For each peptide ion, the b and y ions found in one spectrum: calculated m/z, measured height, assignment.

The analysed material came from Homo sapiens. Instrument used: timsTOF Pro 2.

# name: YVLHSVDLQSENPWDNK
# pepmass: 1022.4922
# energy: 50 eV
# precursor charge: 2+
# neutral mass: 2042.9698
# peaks
659.315 (48) <y5>
773.358 (100) <y6>
814.409 (100) <b7>
902.400 (71) <y7>
989.432 (91) <y8>
1230.575 (74) <y10>
1668.802 (83) <b14>

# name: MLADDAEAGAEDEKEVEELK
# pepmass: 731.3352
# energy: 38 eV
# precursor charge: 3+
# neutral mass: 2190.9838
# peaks
245.132 (79) <b2>
389.239 (54) <y3>
431.196 (45) <b4>
518.282 (58) <y4>
546.223 (65) <b5>
617.350 (33) <y5>
659.822 (44) <y11++>
688.333 (87) <y12++>
723.806 (80) <b14++>
723.852 (79) <y13++>
746.393 (39) <y6>
788.373 (50) <y14++>
823.891 (68) <y15++>
874.488 (100) <y7>
881.405 (51) <y16++>
938.918 (46) <y17++>
974.437 (99) <y18++>
1003.531 (34) <y8>
1247.600 (35) <y10>
1318.637 (51) <y11>
1375.659 (39) <y12>

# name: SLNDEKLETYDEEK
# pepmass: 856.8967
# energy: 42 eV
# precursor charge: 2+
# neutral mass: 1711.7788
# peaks
430.193 (59) <b4>
520.225 (94) <y4>
559.236 (54) <b5>
687.331 (87) <b6>
784.336 (47) <y6>
913.379 (100) <y7>
929.457 (59) <b8>
1026.463 (67) <y8>
1030.505 (52) <b9>
1154.558 (25) <y9>
1398.627 (22) <y11>

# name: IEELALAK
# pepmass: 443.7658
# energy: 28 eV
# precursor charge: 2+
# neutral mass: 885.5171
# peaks
331.234 (89) <y3>
372.177 (100) <b3>
402.271 (42) <y4>
485.261 (37) <b4>
556.298 (66) <b5>
644.398 (99) <y6>
740.419 (40) <b7>
773.440 (55) <y7>

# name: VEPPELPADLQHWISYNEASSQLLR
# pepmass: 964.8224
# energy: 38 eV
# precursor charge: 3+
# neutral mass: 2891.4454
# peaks
616.378 (50) <y5>
665.350 (100) <b6>
703.410 (70) <y6>
774.447 (19) <y7>
903.489 (34) <y8>
1017.532 (47) <y9>
1060.010 (57) <b18++>
1114.558 (75) <y19++>
1139.045 (70) <b20++>
1235.622 (7) <y21++>
1284.148 (56) <y22++>
1332.674 (70) <y23++>
1703.850 (50) <y14>

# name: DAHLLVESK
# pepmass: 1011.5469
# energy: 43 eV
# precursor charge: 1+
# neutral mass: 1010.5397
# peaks
324.130 (98) <b3>
550.298 (82) <b5>
575.340 (48) <y5>
649.367 (85) <b6>
688.424 (48) <y6>
825.483 (100) <y7>
865.441 (21) <b8>

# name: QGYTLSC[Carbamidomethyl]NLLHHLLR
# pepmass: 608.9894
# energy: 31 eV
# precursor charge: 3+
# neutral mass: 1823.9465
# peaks
349.151 (48) <b3>
401.287 (40) <y3>
538.346 (100) <y4>
588.327 (32) <y9++>
631.843 (92) <y10++>
675.405 (66) <y5>
688.385 (66) <y11++>
738.909 (39) <y12++>
788.489 (32) <y6>
820.440 (26) <y13++>
848.951 (40) <y14++>
901.573 (28) <y7>
924.388 (40) <b8>
1015.616 (18) <y8>
1150.556 (30) <b10>
1476.810 (3) <y12>

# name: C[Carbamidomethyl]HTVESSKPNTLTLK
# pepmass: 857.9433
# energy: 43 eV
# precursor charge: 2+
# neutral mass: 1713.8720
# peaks
298.097 (95) <b2>
399.145 (74) <b3>
498.213 (100) <b4>
714.288 (42) <b6>
786.472 (54) <y7>
929.415 (89) <b8>
1088.631 (38) <y10>
1217.674 (59) <y11>

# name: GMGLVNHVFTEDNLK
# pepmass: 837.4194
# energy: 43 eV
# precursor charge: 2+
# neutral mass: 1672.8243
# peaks
260.197 (81) <y2>
359.175 (24) <b4>
374.240 (100) <y3>
458.243 (13) <b5>
489.267 (40) <y4>
709.345 (68) <b7>
719.357 (40) <y6>
808.413 (47) <b8>
866.425 (38) <y7>
955.482 (52) <b9>
965.494 (41) <y8>
1056.530 (57) <b10>
1102.553 (39) <y9>
1185.572 (56) <b11>
1216.596 (59) <y10>
1300.599 (52) <b12>
1414.642 (59) <b13>